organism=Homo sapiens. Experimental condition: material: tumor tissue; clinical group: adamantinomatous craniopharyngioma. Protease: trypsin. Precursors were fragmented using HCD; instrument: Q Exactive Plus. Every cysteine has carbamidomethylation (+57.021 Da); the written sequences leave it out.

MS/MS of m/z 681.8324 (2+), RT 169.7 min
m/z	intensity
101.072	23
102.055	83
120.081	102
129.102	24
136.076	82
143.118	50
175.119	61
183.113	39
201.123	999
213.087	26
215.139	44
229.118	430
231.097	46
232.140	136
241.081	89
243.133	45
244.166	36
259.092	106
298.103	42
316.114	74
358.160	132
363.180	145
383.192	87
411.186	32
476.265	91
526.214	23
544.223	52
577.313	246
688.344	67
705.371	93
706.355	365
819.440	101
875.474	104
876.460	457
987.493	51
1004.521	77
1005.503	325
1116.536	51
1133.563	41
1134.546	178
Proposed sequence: DLEEGIQ[Deamidated]TLMGR (99%)
Elemental formula: C56H95N15O22S | Calculated monoisotopic mass: 1361.6497 Da | Precursor error: +0.4 ppm | Share of listed intensity explained: 85% | Observed mass: 1361.650 Da | Order not shown by the fragments: D1-L2
Fragment ions: 201.12: a(2); 876.46: y(8); 229.12: b(2); 706.36: y(6); 1005.50: y(9); 577.31: y(5); 1134.55: y(10); 363.18: y(3); 232.14: y(2); 358.16: b(3); 259.09: int. EE; 819.44: y(7); 476.27: y(4); 241.08: int. EE-H2O; 102.06: immonium E; 316.11: int. EEG; 688.34: y(6)-H2O; 175.12: y(1); 544.22: b(5); 1116.54: y(10)-H2O; 987.49: y(9)-H2O; 231.10: int. Q[Deamidated]T; 243.13: int. LE; 215.14: int. TL; 298.10: int. EEG-H2O; 213.09: int. Q[Deamidated]T-H2O; 526.21: b(5)-H2O